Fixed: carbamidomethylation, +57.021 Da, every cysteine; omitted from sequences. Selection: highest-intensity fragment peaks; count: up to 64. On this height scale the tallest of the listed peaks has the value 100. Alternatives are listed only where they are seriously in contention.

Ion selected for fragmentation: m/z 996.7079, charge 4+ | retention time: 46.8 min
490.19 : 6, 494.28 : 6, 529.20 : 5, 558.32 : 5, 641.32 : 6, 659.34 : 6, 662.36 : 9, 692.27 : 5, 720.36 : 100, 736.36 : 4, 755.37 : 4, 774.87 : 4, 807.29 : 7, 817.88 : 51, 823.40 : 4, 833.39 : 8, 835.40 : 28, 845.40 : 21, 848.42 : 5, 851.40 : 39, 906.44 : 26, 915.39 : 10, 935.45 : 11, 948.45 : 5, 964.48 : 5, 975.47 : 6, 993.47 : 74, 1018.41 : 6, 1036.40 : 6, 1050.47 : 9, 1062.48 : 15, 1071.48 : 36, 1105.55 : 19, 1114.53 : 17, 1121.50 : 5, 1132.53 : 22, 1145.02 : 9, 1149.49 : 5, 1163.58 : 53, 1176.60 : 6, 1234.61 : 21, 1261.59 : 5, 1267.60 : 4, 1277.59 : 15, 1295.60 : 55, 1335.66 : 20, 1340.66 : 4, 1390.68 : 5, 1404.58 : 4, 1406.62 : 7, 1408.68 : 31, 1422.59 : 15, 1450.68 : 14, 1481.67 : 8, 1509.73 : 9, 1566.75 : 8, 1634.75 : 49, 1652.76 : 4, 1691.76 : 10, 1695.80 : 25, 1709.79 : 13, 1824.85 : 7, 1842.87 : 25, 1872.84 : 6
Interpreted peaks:
ion	m/z
y6	720.36
y9	993.47
b12	1295.60
y11	1163.58
y15-H2O++	817.88
y15-H2O	1634.75
b8	851.40
y20++	1071.48
b13	1408.68
y7	835.40
y8	906.44
b16	1695.80
b17	1842.87
b11	1132.53
y12	1234.61
y13	1335.66
b11-H2O	1114.53
b12-H2O	1277.59
y20-H2O++	1062.48
y14	1450.68
y16	1709.79
y16-H2O	1691.76
b14	1509.73
y21++	1145.02
b15	1566.75
b8-H2O	833.39
b17-H2O	1824.85
PPSYLT internal	659.34
y4	494.28
y17	1872.84
b9	948.45
PGDYGW(ox) internal	692.27
b13-H2O	1390.68
y15	1652.76
a8	823.40
Matches: {"YLGPFSGEPPSYLTGEFPGDYGW(ox)DTAGLSADPETFAR": "75%", "YLGPFSGEPPSYLTGEFP(ox)GDYGWDTAGLSADPETFAR": "10%"}
Precursor neutral mass: 3982.802 Da

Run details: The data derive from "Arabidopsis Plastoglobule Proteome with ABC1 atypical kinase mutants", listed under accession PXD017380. Taxon: Arabidopsis thaliana. Recorded for this sample: strain: Col-0; time: 2.5 weeks growth; medium: soil, 16 hour photoperiod. Cleavage enzyme: trypsin. These spectra were measured on Q Exactive.